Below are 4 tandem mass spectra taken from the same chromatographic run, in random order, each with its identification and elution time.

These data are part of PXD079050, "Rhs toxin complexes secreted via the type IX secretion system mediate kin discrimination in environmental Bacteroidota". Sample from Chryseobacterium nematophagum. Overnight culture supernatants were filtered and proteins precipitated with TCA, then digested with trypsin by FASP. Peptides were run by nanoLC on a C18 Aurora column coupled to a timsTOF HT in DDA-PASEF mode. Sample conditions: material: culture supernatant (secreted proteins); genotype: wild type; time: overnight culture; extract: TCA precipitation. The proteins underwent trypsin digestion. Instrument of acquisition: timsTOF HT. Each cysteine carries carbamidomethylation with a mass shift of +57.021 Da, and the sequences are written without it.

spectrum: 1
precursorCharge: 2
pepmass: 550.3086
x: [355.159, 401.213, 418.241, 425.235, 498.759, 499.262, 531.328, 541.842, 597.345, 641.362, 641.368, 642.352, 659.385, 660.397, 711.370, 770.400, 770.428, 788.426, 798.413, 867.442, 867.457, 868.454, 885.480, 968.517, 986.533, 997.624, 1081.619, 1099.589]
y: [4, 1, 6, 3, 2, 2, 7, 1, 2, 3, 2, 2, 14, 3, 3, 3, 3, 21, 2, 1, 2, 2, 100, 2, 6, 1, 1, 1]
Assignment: LTPQ(deam)QIKDR
Probability correct: 99%
Assignments: 418.241 is y3, 531.328 is y4, 659.385 is y5, 788.426 is y6, 885.480 is y7, 986.533 is y8, 401.213 is y3-NH3, 641.368 is y5-H2O, 642.352 is y5-NH3, 770.428 is y6-H2O, 867.457 is y7-H2O, 868.454 is y7-NH3, 968.517 is y8-H2O, 355.159 is int(PQ(deam)Q), 711.370 is int(PQ(deam)QIKD)
RT: 20.9 min

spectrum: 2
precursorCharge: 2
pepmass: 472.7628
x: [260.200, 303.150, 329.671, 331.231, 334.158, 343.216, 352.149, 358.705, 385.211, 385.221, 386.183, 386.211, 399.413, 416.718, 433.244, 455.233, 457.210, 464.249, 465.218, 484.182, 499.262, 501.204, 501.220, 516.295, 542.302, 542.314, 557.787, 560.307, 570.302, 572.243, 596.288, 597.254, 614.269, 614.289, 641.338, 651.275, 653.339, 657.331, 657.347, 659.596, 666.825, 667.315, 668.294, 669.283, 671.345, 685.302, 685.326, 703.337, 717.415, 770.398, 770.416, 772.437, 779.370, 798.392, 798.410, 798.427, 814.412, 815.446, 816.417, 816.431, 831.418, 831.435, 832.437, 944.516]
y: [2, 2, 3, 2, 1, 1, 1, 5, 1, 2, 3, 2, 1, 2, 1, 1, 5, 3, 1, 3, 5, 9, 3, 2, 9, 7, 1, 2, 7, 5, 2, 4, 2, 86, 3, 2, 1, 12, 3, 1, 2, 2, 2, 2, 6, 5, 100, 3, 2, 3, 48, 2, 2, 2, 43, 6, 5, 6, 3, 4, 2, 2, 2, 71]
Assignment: LN(deam)RNDALK
Probability correct: 99%
Assignments: 260.200 is y2, 331.231 is y3, 560.307 is y5, 358.705 is y6++, 831.435 is y7, 385.221 is b3, 499.262 is b4, 614.289 is b5, 685.326 is b6, 798.410 is b7, 542.302 is y5-H2O, 814.412 is y7-NH3, 596.288 is b5-H2O, 597.254 is b5-NH3, 667.315 is b6-H2O, 668.294 is b6-NH3, 334.158 is b6-H2O++, 657.331 is a6, 770.416 is a7, 464.249 is precursor-NH3++, 944.516 is precursor, 501.204 is int(N(deam)RND)
RT: 18.4 min

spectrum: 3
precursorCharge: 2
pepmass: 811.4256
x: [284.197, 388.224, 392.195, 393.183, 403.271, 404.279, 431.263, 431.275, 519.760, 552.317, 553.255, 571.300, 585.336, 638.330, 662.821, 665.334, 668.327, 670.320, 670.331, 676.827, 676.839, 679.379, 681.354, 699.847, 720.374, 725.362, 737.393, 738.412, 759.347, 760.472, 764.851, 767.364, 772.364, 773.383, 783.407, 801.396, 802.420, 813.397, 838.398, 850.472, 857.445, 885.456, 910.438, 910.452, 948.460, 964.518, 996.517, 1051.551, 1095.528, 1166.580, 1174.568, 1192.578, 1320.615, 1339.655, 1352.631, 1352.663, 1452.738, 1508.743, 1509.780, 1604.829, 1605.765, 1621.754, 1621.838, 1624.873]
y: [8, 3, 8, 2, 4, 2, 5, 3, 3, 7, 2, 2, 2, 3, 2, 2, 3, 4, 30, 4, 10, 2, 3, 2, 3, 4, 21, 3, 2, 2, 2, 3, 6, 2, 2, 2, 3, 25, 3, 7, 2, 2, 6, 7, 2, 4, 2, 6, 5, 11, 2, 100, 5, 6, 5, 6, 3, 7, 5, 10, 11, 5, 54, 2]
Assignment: IGVWN(deam)SNIGQTIYR
Probability correct: 99%
Assignments: 552.317 is y4, 737.393 is y6, 850.472 is y7, 964.518 is y8, 1051.551 is y9, 1166.580 is y10, 1352.663 is y11, 676.839 is y11++, 1508.743 is y13, 772.364 is b7, 885.456 is b8, 720.374 is y6-NH3, 668.327 is y11-NH3++, 802.420 is precursor-H2O++, 1621.838 is precursor
RT: 45.9 min

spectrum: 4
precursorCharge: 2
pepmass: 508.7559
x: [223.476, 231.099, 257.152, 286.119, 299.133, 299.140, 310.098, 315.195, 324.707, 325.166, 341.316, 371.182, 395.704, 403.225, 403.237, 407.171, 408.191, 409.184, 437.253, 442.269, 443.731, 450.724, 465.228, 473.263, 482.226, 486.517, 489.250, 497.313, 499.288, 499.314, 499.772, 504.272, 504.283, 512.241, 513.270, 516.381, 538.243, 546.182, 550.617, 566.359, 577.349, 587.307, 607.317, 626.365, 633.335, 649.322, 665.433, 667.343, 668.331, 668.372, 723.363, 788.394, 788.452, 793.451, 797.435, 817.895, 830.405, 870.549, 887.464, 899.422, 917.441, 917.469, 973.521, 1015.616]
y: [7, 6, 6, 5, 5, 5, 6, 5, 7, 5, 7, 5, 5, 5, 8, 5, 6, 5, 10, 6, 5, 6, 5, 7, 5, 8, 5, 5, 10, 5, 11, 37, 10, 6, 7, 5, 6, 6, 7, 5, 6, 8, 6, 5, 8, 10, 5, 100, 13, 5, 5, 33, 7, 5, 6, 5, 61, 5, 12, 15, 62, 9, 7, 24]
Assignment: VSYYTQ(deam)VR
Probability correct: 95%
Assignments: 403.225 is y3, 504.283 is y4, 667.343 is y5, 830.405 is y6, 917.441 is y7, 649.322 is y5-H2O, 325.166 is y5-H2O++, 899.422 is y7-H2O
RT: 25.9 min